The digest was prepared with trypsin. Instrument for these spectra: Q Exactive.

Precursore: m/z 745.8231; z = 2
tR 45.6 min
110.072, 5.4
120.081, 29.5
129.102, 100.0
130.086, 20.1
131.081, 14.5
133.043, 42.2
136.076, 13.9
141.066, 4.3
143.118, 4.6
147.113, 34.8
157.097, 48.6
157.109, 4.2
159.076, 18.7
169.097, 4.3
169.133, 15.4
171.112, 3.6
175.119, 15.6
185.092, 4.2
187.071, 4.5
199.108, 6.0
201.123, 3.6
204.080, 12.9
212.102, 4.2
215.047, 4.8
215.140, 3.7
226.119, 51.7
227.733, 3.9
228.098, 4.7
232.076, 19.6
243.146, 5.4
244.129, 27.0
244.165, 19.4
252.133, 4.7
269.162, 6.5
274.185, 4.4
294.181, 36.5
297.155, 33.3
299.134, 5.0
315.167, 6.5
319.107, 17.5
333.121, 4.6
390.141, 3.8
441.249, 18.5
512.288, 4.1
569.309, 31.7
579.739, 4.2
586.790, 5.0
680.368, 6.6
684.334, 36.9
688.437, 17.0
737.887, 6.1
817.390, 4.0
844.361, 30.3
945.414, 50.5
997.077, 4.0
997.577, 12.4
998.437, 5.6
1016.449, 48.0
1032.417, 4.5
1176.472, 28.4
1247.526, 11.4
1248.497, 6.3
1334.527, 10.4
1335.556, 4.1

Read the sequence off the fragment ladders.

Converting the precursor at m/z 745.8231 (2+) to neutral mass gives 1489.632 Da.

For the y series, read from the C-terminus and start from water plus a proton (19.018):
y1 147.113: +128.095 = K
y2 294.181: +147.068 = F
y3 441.249: +147.068 = F
y4 512.288: +71.039 = A
y5 569.309: +57.021 = G
y6 684.334: +115.025 = D
y7 844.361: +160.027 = C(+57.02)
y8 945.414: +101.053 = T
y9 1016.449: +71.035 = A
y10 1176.472: +160.023 = C(+57.02)
y11 1247.526: +71.054 = A
Spacing between the final y ion and MH+: 243.11 = a mass that would fit D + K, or G + W

Reading the b ions from the N-terminus, with a proton (1.007) as the start:
b 157.097: +156.090 = a mass that would fit R, or G + V
b 244.129: +87.032 = S
b 315.167: +71.038 = A

Partial sequence: (156.090 Da)SAC[+57.0215]ATC[+57.0215]DGAFFK.

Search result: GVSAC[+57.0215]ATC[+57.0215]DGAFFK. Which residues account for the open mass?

156.090: GV, 156.090 by calculation
Calculated mass 1489.633 Da; observed 1489.632 Da.

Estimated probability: 0.99
Labelled peaks: 147.113 y1 +K, 294.181 y2 +F, 441.249 y3 +F, 512.288 y4 +A, 569.309 y5 +G, 684.334 y6 +D, 844.361 y7 +C[+57.0215], 945.414 y8 +T, 1016.449 y9 +A, 1176.472 y10 +C[+57.0215], 1247.526 y11 +A, 157.097 b2 +GV, 244.129 b3 +S, 315.167 b4 +A, 130.086 y1-NH3, 998.437 y9-H2O, 579.739 y10-H2O++, 226.119 b3-H2O, 297.155 b4-H2O, 129.102 a2, 131.081 internal SA-CO, 141.066 internal SA-H2O, 159.076 internal SA, 204.080 internal AC[+57.0215]-CO, 232.076 internal AC[+57.0215], 319.107 internal SAC[+57.0215], 333.121 internal C[+57.0215]AT, 390.141 internal SAC[+57.0215]A, 120.081 imm(F), 133.043 imm(C(cam))